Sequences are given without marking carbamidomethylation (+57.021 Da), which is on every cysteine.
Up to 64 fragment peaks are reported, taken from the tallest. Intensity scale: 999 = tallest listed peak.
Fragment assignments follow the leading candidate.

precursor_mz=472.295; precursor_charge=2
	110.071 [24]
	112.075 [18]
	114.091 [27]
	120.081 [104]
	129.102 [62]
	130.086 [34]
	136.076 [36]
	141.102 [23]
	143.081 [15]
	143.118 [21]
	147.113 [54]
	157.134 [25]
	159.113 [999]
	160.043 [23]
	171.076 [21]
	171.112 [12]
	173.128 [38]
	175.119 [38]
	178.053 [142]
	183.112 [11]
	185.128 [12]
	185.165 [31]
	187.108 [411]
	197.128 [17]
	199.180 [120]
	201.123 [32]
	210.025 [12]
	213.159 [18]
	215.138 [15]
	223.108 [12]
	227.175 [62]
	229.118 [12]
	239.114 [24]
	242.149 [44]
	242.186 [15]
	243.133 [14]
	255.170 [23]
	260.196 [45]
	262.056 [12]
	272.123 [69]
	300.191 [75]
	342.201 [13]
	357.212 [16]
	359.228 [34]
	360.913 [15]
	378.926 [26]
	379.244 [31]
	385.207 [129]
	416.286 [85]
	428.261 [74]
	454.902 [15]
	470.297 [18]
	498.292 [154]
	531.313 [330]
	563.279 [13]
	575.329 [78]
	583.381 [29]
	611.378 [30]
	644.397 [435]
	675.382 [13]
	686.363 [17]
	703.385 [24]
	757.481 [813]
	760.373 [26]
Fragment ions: 147.113: y1 +K | 260.196: y2 +I | 416.286: y3 +K[+27.9949] | 531.313: y4 +D | 644.397: y5 +L | 757.481: y6 +L | 379.244: y6++ | 187.108: b2 +SV | 300.191: b3 +L | 129.102: y1-H2O | 130.086: y1-NH3 | 242.186: y2-H2O | 159.113: a2 | 185.165: internal VL-CO | 199.180: internal LL-CO | 201.123: internal LD-CO | 213.159: internal VL | 227.175: internal LL | 229.118: internal LD | 272.123: internal DK[+27.9949] | 342.201: internal LLD | 385.207: internal LDK[+27.9949] | 498.292: internal LLDK[+27.9949]
Proposed peptide: SVLLDK[+27.9949]IK [fairly high]
Modifications: formylation on K6; Monoisotopic mass: 942.5750 Da; Backbone bonds with an ion: 6 of 7; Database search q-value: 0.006; From protein: Collagen alpha-3(VI) chain (COL6A3, P12111); Protein positions: 2467-2474; Protein's organism: Homo sapiens; Neutral mass: 942.575 Da

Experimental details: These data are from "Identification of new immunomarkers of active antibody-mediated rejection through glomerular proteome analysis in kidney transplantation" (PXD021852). In terms of species, the sample is from Homo sapiens. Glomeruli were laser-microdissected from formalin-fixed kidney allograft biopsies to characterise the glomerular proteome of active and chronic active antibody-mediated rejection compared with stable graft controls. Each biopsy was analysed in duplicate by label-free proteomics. Conditions of this sample: material: laser-microdissected glomeruli from FFPE kidney allograft biopsy. Cleavage enzyme: trypsin. The spectra were recorded on Orbitrap Fusion Lumos.